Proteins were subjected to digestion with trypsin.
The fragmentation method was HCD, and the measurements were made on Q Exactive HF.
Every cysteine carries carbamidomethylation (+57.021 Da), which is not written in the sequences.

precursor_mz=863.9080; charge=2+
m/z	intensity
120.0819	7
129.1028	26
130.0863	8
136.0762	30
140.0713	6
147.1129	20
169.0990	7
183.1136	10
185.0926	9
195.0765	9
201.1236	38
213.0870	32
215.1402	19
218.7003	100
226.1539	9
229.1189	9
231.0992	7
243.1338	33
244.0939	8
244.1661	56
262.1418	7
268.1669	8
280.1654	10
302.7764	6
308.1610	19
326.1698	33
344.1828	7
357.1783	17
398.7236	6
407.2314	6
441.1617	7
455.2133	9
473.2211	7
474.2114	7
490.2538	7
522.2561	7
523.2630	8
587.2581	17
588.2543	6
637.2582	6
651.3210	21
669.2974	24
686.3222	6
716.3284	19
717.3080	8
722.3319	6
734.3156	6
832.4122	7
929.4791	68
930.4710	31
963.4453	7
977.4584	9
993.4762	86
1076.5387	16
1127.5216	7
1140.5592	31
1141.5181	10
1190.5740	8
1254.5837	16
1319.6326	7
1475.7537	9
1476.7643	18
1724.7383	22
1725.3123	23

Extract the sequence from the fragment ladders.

The precursor sits at m/z 863.9080 with charge 2+, so the neutral mass is 1725.801 Da.

y series, read from the C-terminus, beginning at water plus a proton (19.018):
y1 147.1129: +128.0951 = K
y2 244.1661: +97.0532 = P
y3 407.2314: +163.0653 = Y
y4 522.2561: +115.0247 = D
y5 669.2974: +147.0413 = M(+15.99)
y 993.4762: +324.1788 = residues not identified by this step
y 1140.5592: +147.0830 = F
y 1254.5837: +114.0245 = N
Delta mass, final y ion to intact peptide (MH+): 472.23 = residues not identified by this step

b series, reading in from the N-terminus, initial value a proton (1.007):
b2 231.0992: +230.0919 = perhaps E + T, or M + V (order unknown)
b3 344.1828: +113.0836 = L/I
b4 473.2211: +129.0383 = E
b5 587.2581: +114.0370 = N

What the steps support is (230.0919 Da)LENF(324.1788 Da)M(+15.99)DYPK; they leave the rest open. Each L may be isoleucine.

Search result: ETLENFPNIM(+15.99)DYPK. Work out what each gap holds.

The gap of 230.0919 is ET, calculated 230.090.
The gap of 324.1788 is PNI, calculated 324.180.
The whole peptide comes to 1725.792 Da, against 1725.801 measured.

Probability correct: 0.99
Labelled peaks: 120.0819 = imm F; 129.1028 = y1-H2O; 130.0863 = y1-NH3; 136.0762 = imm Y; 147.1129 = y1; 213.0870 = b2-H2O; 226.1539 = y2-H2O; 231.0992 = b2; 244.1661 = y2; 326.1698 = b3-H2O; 344.1828 = b3; 357.1783 = internal LEN; 407.2314 = y3; 455.2133 = b4-H2O; 473.2211 = b4; 522.2561 = y4; 587.2581 = b5; 669.2974 = y5; 716.3284 = b6-H2O; 717.3080 = b6-NH3; 929.4791 = y8-CH4SO; 993.4762 = y8; 1076.5387 = y9-CH4SO; 1140.5592 = y9; 1254.5837 = y10; 1319.6326 = y11-CH4SO